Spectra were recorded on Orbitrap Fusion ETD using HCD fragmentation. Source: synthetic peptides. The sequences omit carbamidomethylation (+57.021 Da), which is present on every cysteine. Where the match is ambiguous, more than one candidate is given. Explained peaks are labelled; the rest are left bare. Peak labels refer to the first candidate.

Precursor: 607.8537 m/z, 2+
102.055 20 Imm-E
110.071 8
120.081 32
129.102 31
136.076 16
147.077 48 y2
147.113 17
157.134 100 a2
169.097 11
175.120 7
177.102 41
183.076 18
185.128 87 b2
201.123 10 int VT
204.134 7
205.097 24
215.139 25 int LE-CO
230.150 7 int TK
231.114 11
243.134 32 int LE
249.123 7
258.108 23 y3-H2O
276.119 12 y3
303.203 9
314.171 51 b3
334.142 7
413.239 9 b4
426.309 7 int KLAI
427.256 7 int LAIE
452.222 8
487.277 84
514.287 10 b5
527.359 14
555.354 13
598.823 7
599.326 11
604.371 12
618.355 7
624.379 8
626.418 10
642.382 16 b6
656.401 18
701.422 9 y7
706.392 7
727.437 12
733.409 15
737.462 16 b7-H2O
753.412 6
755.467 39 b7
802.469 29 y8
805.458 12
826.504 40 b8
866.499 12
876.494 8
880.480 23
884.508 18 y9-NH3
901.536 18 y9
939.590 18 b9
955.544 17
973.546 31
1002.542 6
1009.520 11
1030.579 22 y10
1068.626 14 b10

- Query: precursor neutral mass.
  Take the m/z, subtract 1.00728, multiply what remains by 2, and you get 1213.693 Da.

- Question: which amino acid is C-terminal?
  G (glycine).

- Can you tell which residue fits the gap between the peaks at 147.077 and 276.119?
  Gap of 129.042 observed, consistent with residue mass 129.043 for glutamate (E).

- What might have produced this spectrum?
  1. ALEVTKLAIEAG: confident, 99%

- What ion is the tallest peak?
  Ion a2 is the peak at m/z 157.134: the first 2 residues (AL), charge 1+, minus CO.

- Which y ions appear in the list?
  y2, y3, y7, y8, y9 and y10.

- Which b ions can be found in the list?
  b2, b3, b4, b5, b6, b7, b8, b9 and b10.